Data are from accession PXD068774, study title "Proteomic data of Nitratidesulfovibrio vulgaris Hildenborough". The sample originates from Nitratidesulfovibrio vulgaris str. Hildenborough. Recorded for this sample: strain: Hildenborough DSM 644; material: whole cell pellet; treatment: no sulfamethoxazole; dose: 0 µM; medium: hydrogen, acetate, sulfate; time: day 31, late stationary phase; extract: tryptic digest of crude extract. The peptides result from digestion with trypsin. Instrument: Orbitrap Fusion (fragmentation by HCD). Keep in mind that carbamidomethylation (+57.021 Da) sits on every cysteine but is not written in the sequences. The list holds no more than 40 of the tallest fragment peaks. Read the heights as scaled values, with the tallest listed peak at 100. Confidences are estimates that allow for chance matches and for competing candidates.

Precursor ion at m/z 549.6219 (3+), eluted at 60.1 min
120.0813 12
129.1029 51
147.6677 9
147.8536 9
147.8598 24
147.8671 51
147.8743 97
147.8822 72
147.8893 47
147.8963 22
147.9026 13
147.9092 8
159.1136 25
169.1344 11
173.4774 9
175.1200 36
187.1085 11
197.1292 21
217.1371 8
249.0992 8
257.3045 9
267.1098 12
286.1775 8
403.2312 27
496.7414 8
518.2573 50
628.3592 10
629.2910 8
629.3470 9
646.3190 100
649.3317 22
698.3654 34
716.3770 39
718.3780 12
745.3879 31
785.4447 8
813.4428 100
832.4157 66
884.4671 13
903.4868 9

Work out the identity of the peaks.
y(1) at 175.1200, y(3) at 403.2312, y(4) at 518.2573, y(5) at 646.3190, y(6) at 745.3879, y(7) at 832.4157, b(7) at 629.3470, b(8) at 716.3770, y(5)-NH3 at 629.2910, b(8)-H2O at 698.3654, b(10)-H2O at 884.4671, internal-VSV at 286.1775, immonium F at 120.0813

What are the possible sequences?
AGFKPGASVSVQDVER [confident]